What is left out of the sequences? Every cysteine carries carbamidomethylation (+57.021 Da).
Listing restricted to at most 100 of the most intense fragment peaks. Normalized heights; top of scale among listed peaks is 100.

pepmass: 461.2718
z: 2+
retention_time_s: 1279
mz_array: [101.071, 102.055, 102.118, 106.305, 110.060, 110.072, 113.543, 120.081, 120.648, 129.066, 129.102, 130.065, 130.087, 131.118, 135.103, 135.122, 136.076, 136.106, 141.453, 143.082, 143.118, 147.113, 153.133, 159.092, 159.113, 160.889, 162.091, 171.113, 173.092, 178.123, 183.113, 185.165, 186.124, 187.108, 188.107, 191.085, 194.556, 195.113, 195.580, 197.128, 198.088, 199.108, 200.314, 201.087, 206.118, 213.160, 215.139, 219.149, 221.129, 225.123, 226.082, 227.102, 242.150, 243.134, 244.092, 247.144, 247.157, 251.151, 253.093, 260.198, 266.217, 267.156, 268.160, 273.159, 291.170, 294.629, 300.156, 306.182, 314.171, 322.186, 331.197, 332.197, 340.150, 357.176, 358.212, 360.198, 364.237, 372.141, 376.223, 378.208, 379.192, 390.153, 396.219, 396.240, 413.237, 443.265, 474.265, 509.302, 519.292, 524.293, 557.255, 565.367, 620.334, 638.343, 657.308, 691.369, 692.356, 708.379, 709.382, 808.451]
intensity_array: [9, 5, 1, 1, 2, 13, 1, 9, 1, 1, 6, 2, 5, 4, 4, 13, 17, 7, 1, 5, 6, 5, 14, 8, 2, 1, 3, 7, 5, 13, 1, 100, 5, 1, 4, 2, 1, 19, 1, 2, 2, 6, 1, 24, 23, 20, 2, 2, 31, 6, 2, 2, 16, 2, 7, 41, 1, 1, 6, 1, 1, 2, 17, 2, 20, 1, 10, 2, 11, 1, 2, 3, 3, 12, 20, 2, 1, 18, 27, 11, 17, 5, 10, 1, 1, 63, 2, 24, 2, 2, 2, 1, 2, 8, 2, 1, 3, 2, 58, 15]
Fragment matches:
ion	m/z
y1	153.13
y2	268.16
y3	396.22
y4	509.30
y5	638.34
y6	709.38
y7	808.45
b2	213.16
b4	413.24
y1-H2O	135.12
y1-NH3	136.11
y3-H2O	378.21
y3-NH3	379.19
y5-H2O	620.33
y6-H2O	691.37
y6-NH3	692.36
a2	185.17
internal VAE	300.16
internal AEL	314.17
internal LQD	357.18
imm. Q	101.07
imm. E	102.06
Sequence: IVAELQDK(+6) (99%)
Modified residues: a heavy SILAC label on K8
Elemental formula: C34[13C]6H70N10O14
Mass error: +1.8 ppm
Explained intensity: 41%
Bond coverage: 7 of 7
Neutral mass: 920.529 Da
Stretches of unproven order: none

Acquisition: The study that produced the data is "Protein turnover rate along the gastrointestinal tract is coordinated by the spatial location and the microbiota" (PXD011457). The sample was taken from Mus musculus. Conditions of this sample: treatment: germ-free. Digestion enzyme: trypsin. For these spectra the fragmentation method was HCD.